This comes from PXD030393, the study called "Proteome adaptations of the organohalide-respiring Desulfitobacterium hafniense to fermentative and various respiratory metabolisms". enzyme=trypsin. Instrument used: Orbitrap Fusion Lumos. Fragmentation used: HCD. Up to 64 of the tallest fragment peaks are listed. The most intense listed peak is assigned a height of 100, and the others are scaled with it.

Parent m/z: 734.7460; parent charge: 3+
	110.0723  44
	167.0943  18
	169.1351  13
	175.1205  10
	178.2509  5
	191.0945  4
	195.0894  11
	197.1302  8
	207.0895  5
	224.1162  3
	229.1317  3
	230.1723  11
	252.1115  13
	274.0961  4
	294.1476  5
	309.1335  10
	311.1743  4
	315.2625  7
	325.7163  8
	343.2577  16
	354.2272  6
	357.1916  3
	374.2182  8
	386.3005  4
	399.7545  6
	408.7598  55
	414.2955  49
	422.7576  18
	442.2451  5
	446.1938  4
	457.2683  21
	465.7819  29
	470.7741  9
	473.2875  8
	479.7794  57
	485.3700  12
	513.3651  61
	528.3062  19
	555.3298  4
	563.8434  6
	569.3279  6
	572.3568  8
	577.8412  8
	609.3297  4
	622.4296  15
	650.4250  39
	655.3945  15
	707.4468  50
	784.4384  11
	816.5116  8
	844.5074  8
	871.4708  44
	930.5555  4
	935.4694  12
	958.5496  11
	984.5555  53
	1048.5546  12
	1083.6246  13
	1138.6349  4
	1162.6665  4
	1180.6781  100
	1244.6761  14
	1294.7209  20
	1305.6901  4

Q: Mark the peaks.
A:
175.1205 → y1+ +R
374.2182 → y4+ +GAA
473.2875 → y5+ +V
572.3568 → y6+ +V
935.4694 → y9+ +SEM(+15.99)
1048.5546 → y10+ +L
1244.6761 → y12+ +PV
343.2577 → b1+ +(+229.16)-I
414.2955 → b2+ +A
513.3651 → b3+ +V
650.4250 → b4+ +H
325.7163 → b4++
707.4468 → b5+ +G
354.2272 → b5++
844.5074 → b6+ +H
422.7576 → b6++
958.5496 → b7+ +N
479.7794 → b7++
528.3062 → b8++ +P
577.8412 → b9++ +V
229.1317 → y2-NH3+
357.1916 → y4-NH3+
555.3298 → y6-NH3+
655.3945 → y7-CH4SO+
784.4384 → y8-CH4SO+
871.4708 → y9-CH4SO+
984.5555 → y10-CH4SO+
1083.6246 → y11-CH4SO+
1180.6781 → y12-CH4SO+
1294.7209 → y13-CH4SO+
470.7741 → b7-H2O++
569.3279 → b9-NH3++
315.2625 → a1+
386.3005 → a2+
485.3700 → a3+
622.4296 → a4+
816.5116 → a6+
930.5555 → a7+
167.0943 → internal HG-CO
169.1351 → internal PV-CO
195.0894 → internal HG
197.1302 → internal PV
224.1162 → internal HN-CO
252.1115 → internal HN
309.1335 → internal GHN
311.1743 → internal NPV
446.1938 → internal HGHN
110.0723 → Imm-H
230.1723 → intact tag

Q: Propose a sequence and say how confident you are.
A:
- (+229.16)-IAVHGHNPVLSEM(+15.99)VVGAAR: 0.99

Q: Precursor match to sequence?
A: Calculation gives m/z 734.7387, hence an error of +10.0 ppm.

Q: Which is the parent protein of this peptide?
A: Carbon monoxide dehydrogenase (Dhaf_2798, B8FXA3), residues 277 to 295.